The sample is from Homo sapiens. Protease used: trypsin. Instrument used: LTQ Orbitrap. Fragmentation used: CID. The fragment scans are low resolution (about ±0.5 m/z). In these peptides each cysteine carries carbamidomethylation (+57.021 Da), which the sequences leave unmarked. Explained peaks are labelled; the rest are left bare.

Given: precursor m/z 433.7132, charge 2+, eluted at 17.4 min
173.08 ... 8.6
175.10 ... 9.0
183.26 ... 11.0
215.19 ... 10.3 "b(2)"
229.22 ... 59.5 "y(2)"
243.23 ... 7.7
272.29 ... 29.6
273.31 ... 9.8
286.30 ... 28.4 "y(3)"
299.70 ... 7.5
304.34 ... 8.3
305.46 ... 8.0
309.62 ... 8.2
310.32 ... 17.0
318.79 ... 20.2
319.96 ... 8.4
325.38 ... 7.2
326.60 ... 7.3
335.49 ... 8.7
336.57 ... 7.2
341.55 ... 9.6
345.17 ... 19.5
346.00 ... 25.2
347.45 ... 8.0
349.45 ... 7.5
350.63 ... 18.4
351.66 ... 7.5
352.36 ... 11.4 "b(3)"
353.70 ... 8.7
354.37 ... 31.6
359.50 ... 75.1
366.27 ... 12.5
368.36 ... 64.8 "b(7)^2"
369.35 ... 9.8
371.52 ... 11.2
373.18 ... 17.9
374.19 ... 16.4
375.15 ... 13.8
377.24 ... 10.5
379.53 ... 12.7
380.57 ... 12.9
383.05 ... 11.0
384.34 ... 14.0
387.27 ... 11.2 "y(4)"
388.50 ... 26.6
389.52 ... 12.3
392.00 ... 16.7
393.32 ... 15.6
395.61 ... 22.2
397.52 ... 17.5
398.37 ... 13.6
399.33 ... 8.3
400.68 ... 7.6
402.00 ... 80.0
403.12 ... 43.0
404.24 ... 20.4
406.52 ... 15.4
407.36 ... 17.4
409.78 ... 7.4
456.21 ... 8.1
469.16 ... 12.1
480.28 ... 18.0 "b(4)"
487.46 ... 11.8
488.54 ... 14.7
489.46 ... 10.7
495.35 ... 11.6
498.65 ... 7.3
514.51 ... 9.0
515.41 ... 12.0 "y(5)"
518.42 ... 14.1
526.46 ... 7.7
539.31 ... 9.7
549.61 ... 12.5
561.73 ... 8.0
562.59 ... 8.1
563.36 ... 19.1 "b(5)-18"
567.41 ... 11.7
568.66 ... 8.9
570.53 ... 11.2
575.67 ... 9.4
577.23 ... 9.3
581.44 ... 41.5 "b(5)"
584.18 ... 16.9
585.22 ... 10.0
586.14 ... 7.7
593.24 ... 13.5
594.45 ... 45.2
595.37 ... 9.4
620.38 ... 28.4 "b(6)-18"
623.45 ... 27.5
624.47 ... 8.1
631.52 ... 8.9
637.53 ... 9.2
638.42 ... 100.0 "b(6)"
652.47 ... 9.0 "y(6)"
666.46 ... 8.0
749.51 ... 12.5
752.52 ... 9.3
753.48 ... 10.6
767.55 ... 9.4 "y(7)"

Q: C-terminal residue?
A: Residue: leucine or isoleucine (L/I).

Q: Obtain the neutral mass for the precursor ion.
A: With 1.00728 as the proton mass, (m/z − 1.00728) × 2 = 865.412 Da.

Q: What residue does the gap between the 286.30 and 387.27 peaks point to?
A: Observed 100.97, residue mass 101.05, matched to threonine (T).

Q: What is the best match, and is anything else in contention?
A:
1) VDHQTGPI | 0.99

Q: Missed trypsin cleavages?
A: None present.